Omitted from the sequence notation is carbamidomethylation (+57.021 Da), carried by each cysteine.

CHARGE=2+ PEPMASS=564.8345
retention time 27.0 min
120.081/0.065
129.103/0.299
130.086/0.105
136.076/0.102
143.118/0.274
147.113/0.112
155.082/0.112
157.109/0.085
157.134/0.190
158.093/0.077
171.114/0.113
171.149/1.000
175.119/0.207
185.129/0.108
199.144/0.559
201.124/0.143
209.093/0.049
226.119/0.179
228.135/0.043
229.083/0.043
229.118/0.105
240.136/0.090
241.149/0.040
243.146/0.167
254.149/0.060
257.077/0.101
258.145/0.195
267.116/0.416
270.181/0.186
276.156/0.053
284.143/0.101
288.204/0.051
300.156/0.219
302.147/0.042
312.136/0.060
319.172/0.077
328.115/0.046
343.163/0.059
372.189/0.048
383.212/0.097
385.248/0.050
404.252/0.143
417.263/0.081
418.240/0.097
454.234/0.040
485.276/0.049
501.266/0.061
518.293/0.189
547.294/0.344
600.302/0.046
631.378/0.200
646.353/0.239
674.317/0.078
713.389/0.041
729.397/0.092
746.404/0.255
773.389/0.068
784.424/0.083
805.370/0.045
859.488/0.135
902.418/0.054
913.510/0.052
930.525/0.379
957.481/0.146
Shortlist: {"VVALDINKEK": "99%"}
Mods: none; Theoretical neutral mass: 1127.6550 Da; Precursor mass error: -0.5 ppm; Intensity explained: 60%; Bonds covered: 8 of 9; Species: Proteus mirabilis; Neutral mass: 1127.654 Da
Explained peaks:
171.149 a2
199.144 b2
930.525 y8
129.103 y1-H2O
143.118 internal-VA-CO
746.404 y6
300.156 internal-ALD
631.378 y5
258.145 y2-H2O
157.134 internal-AL-CO
518.293 y4
270.181 b3
243.146 internal-NK
201.124 internal-LD-CO
404.252 y3
859.488 y7
171.114 internal-VA
147.113 y1
185.129 internal-AL
130.086 y1-NH3
229.118 internal-LD
501.266 y4-NH3
343.163 internal-DIN
276.156 y2
485.276 internal-INKE
372.189 internal-NKE
228.135 internal-IN

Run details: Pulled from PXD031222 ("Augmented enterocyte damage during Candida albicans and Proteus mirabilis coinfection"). The study covers Candida albicans and Proteus mirabilis HI4320. Peptides were generated by digestion with trypsin. Acquisition instrument: Q Exactive HF.